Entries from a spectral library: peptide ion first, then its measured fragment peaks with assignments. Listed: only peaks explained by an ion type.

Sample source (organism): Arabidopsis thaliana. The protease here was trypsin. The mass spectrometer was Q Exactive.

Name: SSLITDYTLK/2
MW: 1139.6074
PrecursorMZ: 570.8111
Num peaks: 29
84.081 136 Imm-K-NH3
86.097 999 Imm-L/I
129.102 122 y1-H2O
130.086 38 y1-NH3
136.076 121 Imm-Y
147.077 112 a2
147.113 96 y1
157.061 22 b2-H2O
173.128 58 int(SL-CO)
175.071 82 b2
187.145 22 int(IT-CO)
197.128 20 int(IT-H2O)
201.123 14 int(SL)
215.138 25 int(IT)
217.082 26 int(TD)
247.108 12 int(YT-H2O)
260.197 72 y2
265.117 13 int(YT)
270.144 199 b3-H2O
288.156 43 b3
330.165 13 int(ITD)
361.244 71 y3
362.133 21 int(TDY-H2O)
380.144 71 int(TDY)
481.193 41 int(TDYT)
524.308 67 y4
639.332 26 y5
740.381 197 y6
853.465 99 y7
Confidence: 99%